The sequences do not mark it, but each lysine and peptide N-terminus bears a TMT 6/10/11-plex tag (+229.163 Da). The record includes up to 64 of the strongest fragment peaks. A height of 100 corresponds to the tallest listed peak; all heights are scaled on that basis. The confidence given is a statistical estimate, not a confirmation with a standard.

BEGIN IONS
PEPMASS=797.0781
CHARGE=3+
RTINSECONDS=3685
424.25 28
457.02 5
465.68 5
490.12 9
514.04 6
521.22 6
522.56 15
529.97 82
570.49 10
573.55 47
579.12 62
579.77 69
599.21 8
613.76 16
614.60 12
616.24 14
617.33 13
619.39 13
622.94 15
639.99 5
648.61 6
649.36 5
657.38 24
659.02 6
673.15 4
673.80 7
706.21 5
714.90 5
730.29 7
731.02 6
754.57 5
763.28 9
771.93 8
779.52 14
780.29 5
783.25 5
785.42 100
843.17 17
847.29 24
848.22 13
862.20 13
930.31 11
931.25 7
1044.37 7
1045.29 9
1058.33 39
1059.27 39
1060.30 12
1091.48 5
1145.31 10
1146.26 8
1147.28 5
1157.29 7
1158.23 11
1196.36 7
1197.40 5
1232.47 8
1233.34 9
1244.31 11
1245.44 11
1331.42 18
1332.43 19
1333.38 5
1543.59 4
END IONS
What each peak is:
- y2 +NK, 490.12
- y3 +E, 619.39
- y5 +PM, 847.29
- y5 2+, 424.25
- y7 +PN, 1058.33
- y7 2+, 529.97
- y8 +S, 1145.31
- y8 2+, 573.55
- y9 +S, 1232.47
- y10 2+ +L, 673.15
- b4, 616.24
- b7 +NSL, 930.31
- b8 +N, 1044.37
- b9 +L, 1157.29
- b9 2+, 579.77
- b10 +S, 1244.31
- b10 2+, 622.94
- b11 +S, 1331.42
- b12 2+ +P, 714.90
- b13 2+ +N, 771.93
- b4-NH3, 599.21
- b10-H2O 2+, 613.76
- b11-H2O 2+, 657.38
- y5 isotope, 848.22
- b7 isotope, 931.25
- y8 isotope, 1146.26
Candidate: NGNTNSLNLSSPNPMENK
Confidence: firm
PTMs: only the fixed ones; Precursor error: +0.6 ppm; Intensity explained: 51%; Bonds covered: 10 of 17; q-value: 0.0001; Organism: Homo sapiens; Measured neutral mass: 2388.212 Da; Stretches of unproven order: N1-T4, N5-L7, P14-M15, N17-K18

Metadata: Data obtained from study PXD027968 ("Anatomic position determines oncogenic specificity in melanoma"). Organism: Homo sapiens. Experimental condition: strain: WM3918; material: melanoma cells; genotype: CRKL overexpression; extract: anti-V5 immunoprecipitation; multiplexed groups: V5-tagged CRKL bait (6 replicates) and untagged CRKL control (5 replicates). Protein cleavage by trypsin. The spectra come from Orbitrap Fusion Lumos, and fragmentation was by CID. Fragment m/z values are accurate only to about 0.5.